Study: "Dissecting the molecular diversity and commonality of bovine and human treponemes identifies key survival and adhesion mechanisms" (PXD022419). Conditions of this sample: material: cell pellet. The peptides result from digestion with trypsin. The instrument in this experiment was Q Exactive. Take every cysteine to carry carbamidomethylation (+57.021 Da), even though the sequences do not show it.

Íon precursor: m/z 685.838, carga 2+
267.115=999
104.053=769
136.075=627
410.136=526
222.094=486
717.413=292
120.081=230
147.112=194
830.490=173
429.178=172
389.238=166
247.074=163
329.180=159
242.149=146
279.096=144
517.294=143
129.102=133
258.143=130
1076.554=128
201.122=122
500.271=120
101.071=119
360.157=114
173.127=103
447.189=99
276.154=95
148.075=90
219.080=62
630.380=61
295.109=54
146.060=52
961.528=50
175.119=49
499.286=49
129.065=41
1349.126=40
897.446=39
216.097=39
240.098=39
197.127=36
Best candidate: MYDMLSIQLEK
Confidence: 99%
Also possible: none
PTMs: none
Molecular formula: C60H99N13O19S2
Matched intensity: 82%
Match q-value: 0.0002
Source protein: Cyclic nucleotide-binding domain-containing protein (HMPREF9195_01483, A0AA87TEU2)
Residues: 318-328
Fragment matches: 101.071 = imm(Q), 104.053 = imm(M), 129.102 = y1-18, 136.075 = imm(Y), 147.112 = y1, 173.127 = LS-28 internal, 201.122 = LS internal, 219.080 = DM-28 internal, 242.149 = IQ internal, 247.074 = DM internal, 258.143 = y2-18, 267.115 = a2, 276.154 = y2, 279.096 = YD internal, 295.109 = b2, 329.180 = SIQ internal, 360.157 = DML internal, 389.238 = y3, 410.136 = b3, 447.189 = DMLS internal, 499.286 = y4-18, 500.271 = y4-17, 517.294 = y4, 630.380 = y5, 717.413 = y6, 830.490 = y7, 961.528 = y8, 1076.554 = y9